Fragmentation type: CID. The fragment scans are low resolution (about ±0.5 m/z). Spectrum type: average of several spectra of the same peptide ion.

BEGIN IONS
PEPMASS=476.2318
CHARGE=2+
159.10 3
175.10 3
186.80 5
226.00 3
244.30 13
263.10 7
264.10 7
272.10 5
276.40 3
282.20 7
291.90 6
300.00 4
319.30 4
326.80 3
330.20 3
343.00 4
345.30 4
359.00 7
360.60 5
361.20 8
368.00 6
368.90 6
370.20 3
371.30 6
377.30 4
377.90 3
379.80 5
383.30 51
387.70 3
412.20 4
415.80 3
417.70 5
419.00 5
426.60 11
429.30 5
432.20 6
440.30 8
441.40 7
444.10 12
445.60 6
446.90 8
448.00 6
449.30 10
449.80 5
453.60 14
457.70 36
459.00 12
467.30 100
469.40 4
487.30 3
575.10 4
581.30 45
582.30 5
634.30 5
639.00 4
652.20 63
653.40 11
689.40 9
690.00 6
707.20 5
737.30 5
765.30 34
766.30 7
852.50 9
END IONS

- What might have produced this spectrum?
  - VSIADM[Oxidation]GSR: 0.99

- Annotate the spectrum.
    159.10 a2
  175.10 y1
  282.20 b3-H2O
  319.30 y3
  371.30 b4
  383.30 y7²⁺
  426.60 y8²⁺
  449.30 y4-NH3
  467.30 parent-H2O²⁺
  581.30 y5
  582.30 y5+i
  634.30 y6-H2O
  652.20 y6
  765.30 y7
  766.30 y7+i
  852.50 y8

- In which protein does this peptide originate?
  Pre-mRNA-splicing factor brr2 (brr2, Q9UT24), residues 65 to 73.

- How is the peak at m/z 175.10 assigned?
  Ion: y1. m/z: 175.10. Corresponds to the last residue (R), charge 1+.

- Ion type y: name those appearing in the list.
  y1, y3, y5, y6, y7 and y8.